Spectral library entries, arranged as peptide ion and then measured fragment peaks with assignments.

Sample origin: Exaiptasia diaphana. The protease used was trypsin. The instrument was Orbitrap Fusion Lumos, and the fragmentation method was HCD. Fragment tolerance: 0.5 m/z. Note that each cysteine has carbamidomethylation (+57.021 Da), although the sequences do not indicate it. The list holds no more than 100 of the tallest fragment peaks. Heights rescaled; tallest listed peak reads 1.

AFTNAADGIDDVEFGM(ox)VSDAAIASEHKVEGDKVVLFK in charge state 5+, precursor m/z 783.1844
'120.06' '0.52' F immonium
'129.13' '0.16' y1-H2O
'147.12' '0.20' y1
'157.19' '0.23'
'185.16' '0.15'
'187.12' '0.14'
'191.09' '0.13' a2
'205.17' '0.19'
'219.15' '0.22' b2
'229.21' '0.16'
'231.18' '0.15'
'244.17' '0.26'
'246.13' '0.11'
'258.25' '0.12'
'294.15' '0.27' y2
'319.92' '0.13'
'345.21' '0.15'
'352.15' '0.16'
'357.17' '0.19'
'358.17' '0.10'
'371.13' '0.13'
'463.18' '0.13'
'470.18' '0.19'
'488.35' '0.13'
'494.27' '0.15'
'495.27' '0.10'
'505.34' '0.21' b5
'506.17' '0.11'
'553.46' '0.10'
'558.28' '0.11'
'559.19' '0.11'
'562.55' '0.11'
'581.34' '0.12'
'585.45' '0.10'
'588.32' '0.14'
'607.28' '0.10'
'632.48' '0.10'
'659.86' '0.12'
'683.50' '0.10'
'686.26' '0.11'
'691.48' '0.15' b7
'700.03' '0.19'
'715.78' '0.13'
'730.35' '0.10' b8-H2O
'731.40' '0.11'
'741.22' '0.13'
'748.26' '0.16' b8 or y21^3
'755.42' '0.11'
'770.22' '0.15'
'788.99' '0.13'
'795.53' '0.13'
'808.52' '0.24'
'816.62' '0.14'
'827.43' '0.11'
'829.16' '0.12'
'831.49' '0.13'
'843.70' '0.50' y15^2
'844.53' '0.25'
'848.35' '0.15' y7
'865.50' '0.22'
'882.16' '0.15'
'891.72' '0.16'
'900.34' '0.30'
'901.13' '0.28'
'902.27' '0.21'
'905.45' '0.17' y8
'906.58' '0.11' y8 isotope
'908.54' '0.11'
'928.58' '0.15'
'935.55' '0.12'
'936.35' '0.21'
'971.20' '0.29' y18^2
'972.27' '0.13'
'974.70' '0.17'
'995.62' '0.12'
'1017.92' '0.15'
'1018.86' '0.18'
'1028.52' '0.23' y19^2
'1029.19' '0.29'
'1034.60' '0.13' y9
'1035.58' '0.10' y9 isotope
'1044.56' '0.11'
'1063.48' '0.20'
'1072.35' '1.00' y20^2
'1073.26' '0.89'
'1074.46' '0.17'
'1076.70' '0.10'
'1082.63' '0.19'
'1091.48' '0.22' b11
'1094.58' '0.22'
'1095.62' '0.37'
'1096.77' '0.16'
'1121.88' '0.60' y21^2
'1122.73' '0.23'
'1123.68' '0.10'
'1133.76' '0.18' y10
'1191.87' '0.12'
'1192.69' '0.20'
'1223.97' '0.22' y23^2
'1224.62' '0.10'
Confidence: high

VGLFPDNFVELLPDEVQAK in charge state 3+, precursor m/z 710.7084
'120.08' '0.39' F immonium
'129.16' '0.20' a2 or y1-H2O
'130.12' '0.16'
'136.10' '0.22'
'147.10' '0.13' y1
'159.09' '0.12'
'175.14' '0.14'
'183.14' '0.11'
'185.19' '0.15'
'199.16' '0.13'
'200.17' '0.13'
'201.12' '0.14'
'213.10' '0.15'
'215.16' '0.10'
'227.18' '0.13'
'229.10' '0.10'
'243.15' '0.10'
'244.14' '0.12'
'245.14' '0.13'
'270.13' '0.14' b3
'288.18' '0.10'
'329.17' '0.11'
'342.23' '0.18'
'343.25' '0.11'
'346.19' '0.13' y3
'359.29' '0.12'
'372.25' '0.10'
'389.22' '0.16'
'393.66' '0.32' y7^2
'394.31' '0.10'
'417.26' '0.11' b4
'441.22' '0.13'
'442.21' '0.11'
'445.23' '0.11' y4
'474.25' '0.11'
'487.24' '0.11'
'498.32' '0.10'
'499.41' '0.12'
'513.41' '0.10'
'526.24' '0.11'
'527.38' '0.13'
'530.34' '0.11'
'540.31' '0.10'
'547.27' '0.11'
'551.34' '0.10'
'554.33' '0.10'
'556.37' '0.11'
'558.27' '0.12'
'563.30' '0.10'
'569.39' '0.17'
'570.30' '0.12'
'573.29' '0.13'
'574.41' '0.17' y5
'580.31' '0.20'
'581.49' '0.10'
'584.25' '0.12'
'590.47' '0.10'
'595.30' '0.15'
'597.33' '0.20'
'598.35' '0.15'
'599.45' '0.12'
'612.43' '0.16'
'613.47' '0.11'
'626.37' '0.12'
'630.52' '0.11'
'635.59' '0.11'
'640.38' '0.14'
'647.41' '0.11'
'649.51' '0.11'
'653.14' '0.10'
'654.27' '0.11'
'659.48' '0.10'
'665.28' '0.14'
'676.31' '0.11'
'680.53' '0.12'
'682.32' '0.11'
'683.29' '0.14'
'689.36' '0.21' y6
'690.39' '0.13'
'692.45' '0.21'
'693.46' '0.21'
'702.25' '0.23'
'730.51' '0.10'
'731.59' '0.11'
'785.38' '0.12'
'786.45' '1.00' y7
'787.46' '0.46' y7 isotope
'798.39' '0.12'
'857.49' '0.14' y15^2
'873.57' '0.12'
'890.48' '0.10' b8
'899.47' '0.13' y8
'917.56' '0.10'
'945.60' '0.12'
'963.52' '0.11'
'989.51' '0.10' b9
'1078.50' '0.12'
'1101.59' '0.10'
'1118.59' '0.24' b10
'1119.64' '0.22' b10 isotope
Confidence: high

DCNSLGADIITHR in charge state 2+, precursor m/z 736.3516
'120.15' '0.15'
'129.17' '0.84'
'130.11' '0.18'
'133.08' '0.22'
'136.10' '0.21'
'147.14' '0.13'
'157.08' '0.10'
'159.11' '0.21'
'175.16' '0.37' y1
'185.14' '0.19'
'201.20' '0.10'
'202.13' '0.10'
'213.19' '0.11'
'222.10' '0.10'
'226.20' '0.11'
'240.21' '0.55'
'241.18' '0.12'
'244.19' '0.14'
'258.17' '0.23' b2-H2O
'270.18' '0.10'
'276.10' '0.29' b2
'284.23' '0.10'
'286.25' '0.10'
'312.19' '0.15' y2
'317.18' '0.11'
'329.25' '0.12'
'332.21' '0.13'
'335.19' '0.14'
'350.23' '0.10'
'353.29' '0.19'
'359.21' '0.11'
'369.22' '0.11'
'371.30' '0.33'
'372.20' '0.14'
'376.28' '0.23'
'413.30' '0.25' y3
'432.33' '0.15'
'459.20' '0.24' b4-H2O
'460.30' '0.11'
'472.39' '0.10'
'477.18' '0.15' b4
'482.30' '0.16'
'489.31' '0.31'
'490.29' '0.10'
'500.32' '0.16'
'515.41' '0.17'
'516.33' '0.11'
'517.35' '0.11'
'526.33' '0.15' y4
'527.38' '0.10'
'545.30' '0.11'
'546.44' '0.10'
'602.41' '0.22'
'603.42' '0.13'
'611.30' '0.10'
'639.43' '0.26' y5
'640.47' '0.11' y5 isotope
'672.17' '0.17'
'684.32' '0.10'
'692.47' '0.11'
'693.49' '0.12'
'713.67' '0.10'
'715.53' '0.35'
'716.48' '0.12'
'718.48' '0.13'
'719.44' '0.12'
'722.44' '0.11'
'727.64' '0.38' prec-H2O^2
'728.41' '0.12'
'739.46' '0.11'
'754.45' '0.18' y6
'794.49' '0.11'
'825.53' '0.20' y7
'826.52' '0.12' y7 isotope
'844.58' '0.38'
'845.60' '0.15'
'865.57' '0.10'
'881.51' '0.25'
'882.56' '1.00' y8
'883.58' '0.36' y8 isotope
'955.57' '0.13'
'972.62' '0.54'
'973.63' '0.17'
'995.62' '0.32' y9
'996.65' '0.16' y9 isotope
'1010.56' '0.22'
'1011.57' '0.17'
'1082.65' '0.19' y10
'1083.65' '0.20'
'1084.70' '0.11'
'1097.61' '0.10'
'1101.66' '0.62'
'1102.67' '0.30'
'1138.56' '0.12'
'1170.61' '0.23'
'1171.64' '0.11'
'1196.71' '0.16' y11
'1197.67' '0.12' y11 isotope
'1214.75' '0.59'
'1215.72' '0.33'
Confidence: high

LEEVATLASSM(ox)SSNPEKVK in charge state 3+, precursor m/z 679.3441
'120.16' '0.22'
'127.17' '1.00'
'129.18' '0.63' y1-H2O
'130.13' '0.31'
'133.09' '0.19'
'136.16' '0.33'
'147.14' '0.37' y1
'155.09' '0.55'
'157.17' '0.20'
'171.12' '0.29'
'173.07' '0.39'
'175.20' '0.25'
'185.19' '0.18'
'199.19' '0.17'
'201.15' '0.21'
'215.20' '0.43' a2
'226.16' '0.15'
'228.25' '0.17' y2-H2O
'243.19' '0.39' b2
'244.14' '0.20'
'246.25' '0.16' y2
'252.16' '0.23'
'258.16' '0.14'
'272.13' '0.20'
'317.25' '0.16'
'323.27' '0.22'
'355.23' '0.18'
'372.24' '0.27' b3
'373.22' '0.15'
'399.25' '0.21'
'417.23' '0.17'
'424.28' '0.15'
'432.27' '0.17'
'454.36' '0.16'
'468.28' '0.15'
'469.37' '0.28'
'470.32' '0.21'
'498.31' '0.21'
'516.25' '0.15'
'540.51' '0.15'
'550.05' '0.17'
'564.30' '0.14'
'589.39' '0.15'
'599.57' '0.16'
'600.48' '0.29' y5
'601.62' '0.18'
'604.41' '0.17'
'605.53' '0.21' y11^2
'615.43' '0.21'
'625.28' '0.15'
'630.54' '0.15'
'638.21' '0.14'
'641.22' '0.27'
'643.46' '0.17' b6
'644.46' '0.18'
'647.38' '0.16'
'648.23' '0.18'
'650.42' '0.18'
'661.41' '0.40'
'662.40' '0.19'
'664.56' '0.16'
'669.66' '0.17'
'670.54' '0.31'
'671.47' '0.15'
'696.38' '0.15'
'697.65' '0.22' y13^2
'731.60' '0.39'
'732.48' '0.15'
'733.46' '0.21'
'748.12' '0.16' y14^2
'755.45' '0.16'
'756.54' '0.19' b7
'771.46' '0.15'
'783.61' '0.18' y15^2
'788.49' '0.20'
'814.52' '0.21'
'833.09' '0.19' y16^2
'841.54' '0.32'
'842.56' '0.18'
'846.58' '0.17'
'853.52' '0.14'
'868.51' '0.17'
'885.60' '0.25'
'886.57' '0.26'
'888.52' '0.29' y8
'889.46' '0.21'
'897.63' '0.16' y17^2
'902.55' '0.18'
'917.66' '0.26'
'918.56' '0.16'
'933.51' '0.33'
'934.51' '0.19'
'940.63' '0.17'
'1034.58' '0.29'
'1035.59' '0.23'
'1105.68' '0.19'
'1184.64' '0.15'
'1202.67' '0.78'
'1203.64' '0.62'
'1204.73' '0.26'
Confidence: high

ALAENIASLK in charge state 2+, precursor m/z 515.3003
'120.13' '0.10'
'129.16' '0.15' y1-H2O
'130.15' '0.07'
'136.08' '0.09'
'143.12' '0.09'
'147.11' '0.11' y1
'155.03' '0.03'
'157.09' '0.95' a2
'158.11' '0.10'
'159.16' '0.04'
'171.16' '0.05'
'173.13' '0.10'
'175.16' '0.09'
'185.14' '0.53' b2
'186.16' '0.08'
'187.15' '0.04'
'199.14' '0.04'
'200.21' '0.04'
'201.16' '0.12'
'211.12' '0.03'
'217.20' '0.06'
'226.17' '0.04'
'227.24' '0.05'
'228.25' '0.04'
'244.13' '0.08'
'245.18' '0.05'
'256.21' '0.11' b3
'260.14' '0.04' y2
'272.20' '0.05'
'298.20' '0.03'
'299.17' '0.05'
'309.14' '0.04'
'310.18' '0.05'
'314.21' '0.04'
'315.28' '0.07'
'327.19' '0.08'
'329.27' '0.04' y3-H2O
'332.27' '0.04'
'341.27' '0.04'
'347.27' '0.14' y3
'348.32' '0.04'
'357.23' '0.04' a4
'368.22' '0.03'
'369.24' '0.04'
'383.33' '0.03'
'384.36' '0.03'
'386.29' '0.04'
'392.62' '0.04'
'393.42' '0.04'
'398.61' '0.04'
'400.30' '0.05' y4-H2O
'401.43' '0.03'
'410.29' '0.04'
'411.31' '0.04'
'418.29' '0.17' y4
'419.39' '0.04' y4 isotope
'423.38' '0.03'
'428.33' '0.08'
'432.59' '0.06'
'433.50' '0.04'
'436.35' '0.03'
'441.47' '0.31'
'442.36' '0.04'
'464.40' '0.03'
'471.26' '0.04'
'479.35' '0.03'
'480.21' '0.04'
'481.35' '0.03'
'482.31' '0.06' b5-NH3
'484.44' '0.04'
'485.38' '0.08'
'497.27' '0.08'
'498.21' '0.06'
'499.26' '0.07' b5
'500.25' '0.03'
'506.15' '0.09' prec-H2O^2
'507.11' '0.04'
'531.43' '0.08' y5
'553.56' '0.04'
'567.36' '0.05'
'568.37' '0.05'
'584.42' '0.06'
'610.38' '0.05'
'628.36' '0.04' y6-NH3
'645.48' '0.24' y6
'646.47' '0.10' y6 isotope
'674.43' '0.05'
'697.46' '0.07'
'702.44' '0.03'
'756.49' '0.04' y7-H2O
'757.49' '0.07' y7-NH3
'767.51' '0.04'
'774.50' '0.27' y7
'775.49' '0.13' y7 isotope
'784.56' '0.07'
'785.47' '0.04'
'827.47' '0.04' y8-H2O
'828.57' '0.04'
'845.54' '1.00' y8
'846.55' '0.52' y8 isotope
Confidence: high